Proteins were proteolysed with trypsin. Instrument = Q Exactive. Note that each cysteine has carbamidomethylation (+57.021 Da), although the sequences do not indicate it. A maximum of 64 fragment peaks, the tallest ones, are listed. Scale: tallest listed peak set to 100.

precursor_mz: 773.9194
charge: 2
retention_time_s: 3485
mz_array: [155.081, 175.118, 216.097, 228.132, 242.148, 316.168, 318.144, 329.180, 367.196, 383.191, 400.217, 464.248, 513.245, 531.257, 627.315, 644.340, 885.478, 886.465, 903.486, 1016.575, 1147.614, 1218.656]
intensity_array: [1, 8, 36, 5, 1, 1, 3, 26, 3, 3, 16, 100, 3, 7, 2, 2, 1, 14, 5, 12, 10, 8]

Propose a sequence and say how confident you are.
TNLAMLQPTIPGYK (confidence 99%)

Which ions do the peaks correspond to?
155.08 (internal-PG) | 216.10 (b2) | 228.13 (internal-NL) | 242.15 (internal-LQ) | 316.17 (internal-LAM) | 318.14 (internal-PGY) | 329.18 (b3) | 367.20 (y3) | 383.19 (b4-NH3) | 400.22 (b4) | 464.25 (y4) | 513.25 (b5-H2O) | 531.26 (b5) | 627.32 (b6-NH3) | 644.34 (b6) | 885.48 (y8-H2O) | 886.47 (y8-NH3) | 903.49 (y8) | 1016.58 (y9) | 1147.61 (y10) | 1218.66 (y11)

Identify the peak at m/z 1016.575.
You are looking at y9 at m/z 1016.575, which corresponds to the last 9 residues (LQPTIPGYK), charge 1+.

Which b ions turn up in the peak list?
b2, b3, b4, b5 and b6.

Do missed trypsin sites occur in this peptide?
It has none.